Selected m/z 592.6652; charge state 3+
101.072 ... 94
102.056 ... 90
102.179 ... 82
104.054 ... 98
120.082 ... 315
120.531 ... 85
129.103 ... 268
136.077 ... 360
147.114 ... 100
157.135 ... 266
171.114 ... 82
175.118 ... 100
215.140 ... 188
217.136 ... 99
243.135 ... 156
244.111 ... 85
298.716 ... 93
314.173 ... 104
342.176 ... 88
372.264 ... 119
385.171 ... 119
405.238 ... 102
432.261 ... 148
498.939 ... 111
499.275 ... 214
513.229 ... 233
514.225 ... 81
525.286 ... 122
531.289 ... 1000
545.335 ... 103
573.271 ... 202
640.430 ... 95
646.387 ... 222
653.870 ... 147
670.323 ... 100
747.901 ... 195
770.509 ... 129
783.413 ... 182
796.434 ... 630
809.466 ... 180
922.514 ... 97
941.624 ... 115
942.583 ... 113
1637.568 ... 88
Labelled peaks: 531.289: y(14)+++, 796.434: y(14)++, 136.077: Y immonium, 120.082: F immonium, 157.135: a(2), 646.387: y(5), 573.271: internal PFDAAA, 747.901: y(13)++, 783.413: b(8), 809.466: y(6), 432.261: y(3), 498.939: y(13)+++, 545.335: y(4), 175.118: y(1), 102.056: E immonium
Rank 1: ALPPFDAAALYTLKER
Certainty: 99%
Precursor error: +6.7 ppm | Intensity explained: 54% | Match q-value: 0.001 | Stretches of unproven order: A1-L2, P4-A8, A9-L10, K14-E15

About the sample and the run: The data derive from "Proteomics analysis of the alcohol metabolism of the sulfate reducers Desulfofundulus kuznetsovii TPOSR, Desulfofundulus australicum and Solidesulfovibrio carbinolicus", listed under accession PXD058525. The sample: material: cells; genotype: wild type; treatment: electron donor: ethanol; dose: 20 mM; medium: sulfate basal medium with cobalt and vitamin B12; time: mid-exponential phase. Cleaved with trypsin. Spectra were recorded on Orbitrap Exploris 480 using HCD fragmentation.